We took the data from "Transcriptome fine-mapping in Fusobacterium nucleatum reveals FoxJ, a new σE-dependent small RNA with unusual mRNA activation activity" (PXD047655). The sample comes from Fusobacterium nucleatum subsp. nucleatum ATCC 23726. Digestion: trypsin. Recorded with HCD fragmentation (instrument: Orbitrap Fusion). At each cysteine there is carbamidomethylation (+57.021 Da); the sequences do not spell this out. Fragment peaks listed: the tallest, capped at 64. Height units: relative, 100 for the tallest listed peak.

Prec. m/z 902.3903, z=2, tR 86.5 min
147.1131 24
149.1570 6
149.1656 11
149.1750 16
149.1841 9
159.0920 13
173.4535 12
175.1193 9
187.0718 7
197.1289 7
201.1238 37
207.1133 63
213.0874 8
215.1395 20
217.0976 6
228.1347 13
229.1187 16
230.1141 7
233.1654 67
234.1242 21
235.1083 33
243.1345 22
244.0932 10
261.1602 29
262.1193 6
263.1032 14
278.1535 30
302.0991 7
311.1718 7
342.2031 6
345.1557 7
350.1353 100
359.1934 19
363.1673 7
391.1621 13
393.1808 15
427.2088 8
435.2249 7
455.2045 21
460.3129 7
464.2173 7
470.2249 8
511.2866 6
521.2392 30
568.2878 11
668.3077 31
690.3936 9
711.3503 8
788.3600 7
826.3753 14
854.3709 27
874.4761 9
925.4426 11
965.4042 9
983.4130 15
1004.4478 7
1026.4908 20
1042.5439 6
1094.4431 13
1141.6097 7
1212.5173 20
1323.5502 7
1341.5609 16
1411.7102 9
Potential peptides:
1) SFDIETQEGEFGADMK, probability 99%
PTMs: none; Chemical formula: C77H114N18O30S; Calculated monoisotopic mass: 1802.7669 Da; Precursor error: -0.5 ppm; Protein match: D-aminoacyl-tRNA deacylase (dtd, Q8RGF0); Position in protein: 115-130; Species: Fusobacterium nucleatum; Residues the ladder does not order: S1-F2, T6-Q7, G9-E10
Peak labels:
147.1131 24 y1
149.1570 6 unassigned
149.1656 11 unassigned
149.1750 16 unassigned
149.1841 9 unassigned
159.0920 13 unassigned
173.4535 12 unassigned
175.1193 9 unassigned
187.0718 7 EG internal
197.1289 7 unassigned
201.1238 37 DI-28 internal
207.1133 63 a2
213.0874 8 unassigned
215.1395 20 IE-28 internal
217.0976 6 b2-18
228.1347 13 unassigned
229.1187 16 DI internal
230.1141 7 TQ internal
233.1654 67 unassigned
234.1242 21 unassigned
235.1083 33 b2
243.1345 22 IE internal
244.0932 10 GAD internal
261.1602 29 unassigned
262.1193 6 unassigned
263.1032 14 FD internal
278.1535 30 y2
302.0991 7 unassigned
311.1718 7 unassigned
342.2031 6 unassigned
345.1557 7 unassigned
350.1353 100 b3
359.1934 19 unassigned
363.1673 7 unassigned
391.1621 13 GEFG internal
393.1808 15 y3
427.2088 8 unassigned
435.2249 7 unassigned
455.2045 21 unassigned
460.3129 7 unassigned
464.2173 7 y4
470.2249 8 unassigned
511.2866 6 unassigned
521.2392 30 y5
568.2878 11 unassigned
668.3077 31 y6
690.3936 9 unassigned
711.3503 8 unassigned
788.3600 7 unassigned
826.3753 14 unassigned
854.3709 27 y8
874.4761 9 unassigned
925.4426 11 unassigned
965.4042 9 y9-18
983.4130 15 y9
1004.4478 7 unassigned
1026.4908 20 unassigned
1042.5439 6 unassigned
1094.4431 13 y10-17
1141.6097 7 unassigned
1212.5173 20 y11
1323.5502 7 b12-17
1341.5609 16 y12
1411.7102 9 unassigned